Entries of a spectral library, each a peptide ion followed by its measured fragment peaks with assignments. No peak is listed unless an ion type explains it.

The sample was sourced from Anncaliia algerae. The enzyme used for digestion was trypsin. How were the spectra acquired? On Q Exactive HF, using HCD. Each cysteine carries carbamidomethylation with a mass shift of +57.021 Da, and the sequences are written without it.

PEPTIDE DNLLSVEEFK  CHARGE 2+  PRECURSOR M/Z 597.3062
102.0549 2 imm(E)
120.0808 14 imm(F)
129.1022 7 y(1)-H2O
130.0863 3 y(1)-NH3
147.1125 7 y(1)
187.1087 3 int(SV)
199.1808 4 int(LL-CO)
201.1235 3 int(LS)
202.0827 9 a(2)
212.0658 13 b(2)-H2O
213.0507 8 b(2)-NH3
227.1749 2 int(LL)
230.0770 100 b(2)
259.0930 6 int(EE)
276.1688 3 y(2)-H2O
294.1803 21 y(2)
298.1389 13 int(SVE-H2O)
315.1652 6 a(3)
316.1500 4 int(SVE)
325.1493 3 b(3)-H2O
326.1332 3 b(3)-NH3
343.1606 24 b(3)
358.1614 3 int(VEE)
405.2120 7 y(3)-H2O
423.2212 5 y(3)
534.2541 3 y(4)-H2O
552.2661 8 y(4)
651.3367 9 y(5)
720.3561 3 y(6)-H2O
738.3647 43 y(6)
851.4479 28 y(7)
964.5317 8 y(8)
Estimated confidence: 99%